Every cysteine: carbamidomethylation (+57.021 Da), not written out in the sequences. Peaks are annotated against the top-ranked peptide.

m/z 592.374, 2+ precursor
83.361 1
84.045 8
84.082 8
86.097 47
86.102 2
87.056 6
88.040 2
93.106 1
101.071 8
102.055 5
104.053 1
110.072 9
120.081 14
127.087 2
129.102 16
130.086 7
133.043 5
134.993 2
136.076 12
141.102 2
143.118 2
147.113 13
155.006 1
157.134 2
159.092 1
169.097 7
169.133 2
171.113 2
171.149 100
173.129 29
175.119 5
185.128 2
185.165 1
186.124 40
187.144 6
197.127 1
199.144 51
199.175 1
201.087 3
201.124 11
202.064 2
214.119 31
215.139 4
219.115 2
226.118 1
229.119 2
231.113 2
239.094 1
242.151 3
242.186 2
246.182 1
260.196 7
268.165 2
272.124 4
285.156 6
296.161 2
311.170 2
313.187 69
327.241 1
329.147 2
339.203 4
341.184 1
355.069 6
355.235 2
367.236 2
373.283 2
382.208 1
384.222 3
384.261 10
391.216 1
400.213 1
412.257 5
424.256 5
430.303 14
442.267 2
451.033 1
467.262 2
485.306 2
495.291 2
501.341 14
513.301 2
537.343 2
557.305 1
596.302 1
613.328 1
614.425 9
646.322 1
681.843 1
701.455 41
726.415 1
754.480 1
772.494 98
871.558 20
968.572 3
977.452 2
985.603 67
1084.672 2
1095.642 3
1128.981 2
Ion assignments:
y1 +K	147.113
y2 +L	260.196
y3 +L	373.283
y4 +G	430.303
y5 +A	501.341
y6 +L	614.425
y7 +S	701.455
y8 +A	772.494
y9 +V	871.558
y10 +N	985.603
y11 +V	1084.672
b2 +VV	199.144
b3 +N	313.187
b4 +V	412.257
y1-18	129.102
y1-17	130.086
y2-18	242.186
y8-18	754.480
y10-17	968.572
b3-17	296.161
a2	171.149
a4	384.261
internal-VA-28	143.118
internal-LA-28	157.134
internal-VA	171.113
internal-SL-28	173.129
internal-LA	185.128
internal-VN-28	186.124
internal-SL	201.124
internal-VN	214.119
internal-LAG	242.151
internal-NVA	285.156
internal-LAGL	355.235
internal-VNVA	384.222
immonium K-17	84.082
immonium L/I	86.097
immonium N	87.056
Match: VVNVASLAGLLK
Posterior probability: 99%
Elemental formula: C54H98N14O15 | Protein: carbonyl reductase (NADPH) (NEMVEDRAFT_v1g238099, A7RGK5) | Position in protein: 136-147 | Protein's organism: Nematostella vectensis | Measured neutral mass: 1182.733 Da

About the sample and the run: Sample origin: Nematostella vectensis. Digestion of the proteins employed trypsin. Spectrometer: Q Exactive. The peak lists were processed by MaxQuant, which moves fragments of known charge to their 1+ m/z.